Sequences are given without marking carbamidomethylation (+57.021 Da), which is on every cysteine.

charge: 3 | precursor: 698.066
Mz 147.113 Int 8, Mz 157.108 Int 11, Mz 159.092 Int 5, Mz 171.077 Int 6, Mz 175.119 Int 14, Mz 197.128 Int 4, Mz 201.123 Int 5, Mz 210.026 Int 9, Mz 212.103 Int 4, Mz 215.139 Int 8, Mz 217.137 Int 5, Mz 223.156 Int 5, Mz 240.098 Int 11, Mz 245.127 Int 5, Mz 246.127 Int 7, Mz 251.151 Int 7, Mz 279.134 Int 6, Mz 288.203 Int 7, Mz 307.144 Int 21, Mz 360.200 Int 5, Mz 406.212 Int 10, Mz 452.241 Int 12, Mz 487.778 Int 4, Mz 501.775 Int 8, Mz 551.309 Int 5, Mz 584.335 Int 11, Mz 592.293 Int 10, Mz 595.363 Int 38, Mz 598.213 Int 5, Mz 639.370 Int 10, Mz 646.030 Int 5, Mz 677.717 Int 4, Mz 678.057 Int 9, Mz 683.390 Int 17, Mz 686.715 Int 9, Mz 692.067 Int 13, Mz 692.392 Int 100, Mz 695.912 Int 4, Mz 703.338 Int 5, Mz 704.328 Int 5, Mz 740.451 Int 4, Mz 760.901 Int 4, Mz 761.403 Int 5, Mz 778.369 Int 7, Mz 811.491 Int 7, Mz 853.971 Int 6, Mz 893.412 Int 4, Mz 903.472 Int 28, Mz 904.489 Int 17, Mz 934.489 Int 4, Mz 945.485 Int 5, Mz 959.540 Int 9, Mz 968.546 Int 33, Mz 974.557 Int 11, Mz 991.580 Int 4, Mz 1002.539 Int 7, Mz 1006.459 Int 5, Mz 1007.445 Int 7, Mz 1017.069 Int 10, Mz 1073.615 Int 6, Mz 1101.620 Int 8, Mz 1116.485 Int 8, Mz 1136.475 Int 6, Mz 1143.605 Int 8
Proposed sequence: RKTVTAMDVVYALKRQGR (high)
PTMs: none | Calculated mass: 2091.1735 Da | Protein match: Histone H4 (H4C1, P62805) | Observed mass: 2091.176 Da
Ions assigned: precursor-17^3 692.392 | y10^2 595.363 | y17^2 968.546 | b8 903.472 | y16^2 904.489 | y1 175.119 | precursor-18^3 692.067 | b8^2 452.241 | y8-17 974.557 | y1-18 157.108 | b17^2 959.540 | b10 1101.620 | b9^2 501.775 | y7-17 811.491 | b9 1002.539 | y9-17 1073.615 | y15^2 853.971 | y3 360.200 | int. TV 201.123 | b10^2 551.309 | y17^3 646.030 | y8-17^2 487.778 | y8 991.580 | y6-17 740.451

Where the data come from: The sample under study is from Homo sapiens. Sample conditions: material: lung tissue; clinical group: lung adenocarcinoma tumor; method: nanoLC-MS/MS, Q Exactive Plus, data-dependent, label-free. Digestion protease: trypsin. Peptide fragmentation: HCD.